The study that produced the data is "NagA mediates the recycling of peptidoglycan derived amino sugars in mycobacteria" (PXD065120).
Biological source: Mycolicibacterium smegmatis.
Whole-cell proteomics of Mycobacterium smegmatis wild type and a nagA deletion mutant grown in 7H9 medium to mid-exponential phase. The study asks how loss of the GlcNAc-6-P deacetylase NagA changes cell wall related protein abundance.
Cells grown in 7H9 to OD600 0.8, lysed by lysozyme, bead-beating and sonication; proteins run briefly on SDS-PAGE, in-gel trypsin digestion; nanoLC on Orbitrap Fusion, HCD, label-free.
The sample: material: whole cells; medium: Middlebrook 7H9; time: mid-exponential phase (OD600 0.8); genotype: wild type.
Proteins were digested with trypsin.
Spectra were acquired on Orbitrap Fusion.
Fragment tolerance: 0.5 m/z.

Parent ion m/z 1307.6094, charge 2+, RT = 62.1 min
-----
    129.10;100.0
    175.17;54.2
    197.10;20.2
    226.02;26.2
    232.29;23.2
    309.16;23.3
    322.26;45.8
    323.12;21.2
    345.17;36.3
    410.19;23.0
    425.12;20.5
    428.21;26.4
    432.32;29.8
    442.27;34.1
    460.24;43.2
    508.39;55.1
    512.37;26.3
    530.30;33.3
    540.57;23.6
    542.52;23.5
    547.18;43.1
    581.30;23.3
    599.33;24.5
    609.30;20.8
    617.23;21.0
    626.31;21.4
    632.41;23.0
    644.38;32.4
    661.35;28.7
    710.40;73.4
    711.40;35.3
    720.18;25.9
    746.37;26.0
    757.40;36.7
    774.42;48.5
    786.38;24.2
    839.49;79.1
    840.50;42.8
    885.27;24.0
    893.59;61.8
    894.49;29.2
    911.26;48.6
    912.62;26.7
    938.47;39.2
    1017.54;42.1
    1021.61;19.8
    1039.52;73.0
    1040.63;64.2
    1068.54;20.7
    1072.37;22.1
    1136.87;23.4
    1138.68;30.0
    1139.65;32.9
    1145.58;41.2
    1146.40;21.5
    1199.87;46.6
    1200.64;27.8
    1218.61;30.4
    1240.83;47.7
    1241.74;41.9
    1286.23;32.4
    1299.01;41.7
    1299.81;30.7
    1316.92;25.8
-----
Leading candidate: TDKDSNLGADQSEDVTVETTSVFR (near certain)
Modified residues: none
Theoretical neutral mass: 2613.2042 Da
Mass error: +0.0 ppm
Share of listed intensity explained: 51%
Cleavages seen: 17 of 23
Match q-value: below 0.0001
Protein: Glycogen accumulation regulator GarA (garA, A0QYG2)
Organism: Mycolicibacterium smegmatis
Precursor neutral mass: 2613.204 Da
Order taken from the database: T1-D2, G8-D10, S12-D14, S21-V22
Identified fragments:
-----
    129.10;100.0 ?
    175.17;54.2 y1
    197.10;20.2 ?
    226.02;26.2 ?
    232.29;23.2 ?
    309.16;23.3 ?
    322.26;45.8 y2
    323.12;21.2 ?
    345.17;36.3 b3
    410.19;23.0 ?
    425.12;20.5 ?
    428.21;26.4 ?
    432.32;29.8 a4
    442.27;34.1 b4-H2O
    460.24;43.2 b4
    508.39;55.1 y4
    512.37;26.3 ?
    530.30;33.3 b5-NH3
    540.57;23.6 ?
    542.52;23.5 ?
    547.18;43.1 b5
    581.30;23.3 ?
    599.33;24.5 ?
    609.30;20.8 y5
    617.23;21.0 ?
    626.31;21.4 ?
    632.41;23.0 ?
    644.38;32.4 b6-NH3
    661.35;28.7 b6
    710.40;73.4 y6
    711.40;35.3 y6 isotope
    720.18;25.9 ?
    746.37;26.0 a7
    757.40;36.7 b7-NH3
    774.42;48.5 b7
    786.38;24.2 ?
    839.49;79.1 y7
    840.50;42.8 y7 isotope
    885.27;24.0 ?
    893.59;61.8 ?
    894.49;29.2 ?
    911.26;48.6 ?
    912.62;26.7 ?
    938.47;39.2 y8
    1017.54;42.1 b10
    1021.61;19.8 y9-H2O
    1039.52;73.0 y9
    1040.63;64.2 ?
    1068.54;20.7 ?
    1072.37;22.1 ?
    1136.87;23.4 ?
    1138.68;30.0 y10
    1139.65;32.9 ?
    1145.58;41.2 b11
    1146.40;21.5 b11 isotope
    1199.87;46.6 y22 2+
    1200.64;27.8 ?
    1218.61;30.4 ?
    1240.83;47.7 ?
    1241.74;41.9 ?
    1286.23;32.4 ?
    1299.01;41.7 prec-H2O 2+
    1299.81;30.7 ?
    1316.92;25.8 ?
-----